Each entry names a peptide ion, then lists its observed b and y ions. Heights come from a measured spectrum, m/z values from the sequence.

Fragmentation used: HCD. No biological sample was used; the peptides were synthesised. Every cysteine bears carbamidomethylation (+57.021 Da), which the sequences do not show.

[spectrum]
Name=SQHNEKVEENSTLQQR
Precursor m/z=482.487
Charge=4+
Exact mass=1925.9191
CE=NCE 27
M/Z, I [%], assignment
175.119, 6, y1
216.098, 6, b2
216.122, 3, y3++
272.664, 9, y4++
303.178, 23, y2
323.188, 2, y5++
353.157, 3, b3
362.672, 1, b6++
399.183, 3, b10+++
412.206, 2, b7++
428.193, 3, b11+++
431.236, 100, y3
467.200, 2, b4
476.728, 4, b8++
541.249, 16, b9++
542.257, 2, b14+++
544.320, 74, y4
571.283, 1, y14+++
596.242, 5, b5
598.271, 21, b10++
641.787, 12, b11++
645.368, 17, y5
692.310, 9, b12++
724.337, 2, b6
732.400, 3, y6
823.406, 2, b7
952.448, 2, b8
1081.491, 1, b9

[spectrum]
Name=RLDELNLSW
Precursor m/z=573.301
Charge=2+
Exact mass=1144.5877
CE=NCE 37
M/Z, I [%], assignment
205.097, 63, y1
270.192, 3, b2
292.129, 40, y2
385.219, 23, b3
427.740, 2, b7++
514.262, 38, b4
627.346, 24, b5
741.389, 100, b6
854.473, 19, b7
941.505, 19, b8

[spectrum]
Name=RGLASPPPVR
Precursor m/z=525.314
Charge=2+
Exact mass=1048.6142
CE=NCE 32
M/Z, I [%], assignment
175.119, 100, y1
214.130, 2, b2
274.187, 1, y2
291.672, 27, b6++
327.214, 1, b3
340.198, 33, b7++
371.240, 3, y3
388.724, 11, b8++
398.251, 6, b4
438.259, 3, b9++
485.283, 48, b5
565.346, 29, y5
582.336, 6, b6
652.378, 15, y6
679.389, 5, b7
723.415, 12, y7
776.441, 11, b8
836.499, 8, y8
875.510, 44, b9
893.520, 37, y9

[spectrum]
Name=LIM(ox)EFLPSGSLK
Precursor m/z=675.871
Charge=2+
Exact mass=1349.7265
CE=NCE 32
M/Z, I [%], assignment
227.175, 18, b2
260.197, 3, y2
294.671, 2, y6++
347.229, 3, y3
374.211, 13, b3
404.250, 4, y4
491.282, 5, y5
503.253, 6, b4
562.786, 8, y10++
588.335, 100, y6
619.328, 2, y11++
650.322, 6, b5
701.419, 32, y7
763.406, 1, b6
848.488, 30, y8
977.530, 29, y9
1124.566, 22, y10

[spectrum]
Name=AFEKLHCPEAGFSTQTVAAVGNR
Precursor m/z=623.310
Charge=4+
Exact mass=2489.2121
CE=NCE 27
M/Z, I [%], assignment
175.119, 3, y1
219.113, 2, b2
223.130, 1, y4++
289.162, 3, y2
343.701, 2, y7++
346.183, 31, y3
394.225, 1, y8++
443.716, 4, b7++
445.252, 32, y4
458.254, 1, y9++
492.231, 1, b13+++
508.778, 2, y10++
516.289, 48, y5
525.914, 1, b14+++
556.763, 4, b9++
587.326, 100, y6
589.334, 6, b5
592.282, 4, b10++
602.282, 15, b16+++
620.793, 9, b11++
658.984, 2, b18+++
686.394, 17, y7
726.393, 15, b6
734.693, 1, b21+++
737.843, 10, b13++
787.442, 15, y8
852.396, 16, b15++
886.424, 4, b7
902.920, 18, b16++
952.454, 5, b17++
987.973, 2, b18++
1023.491, 4, b19++
1112.519, 1, b9
1387.646, 1, b12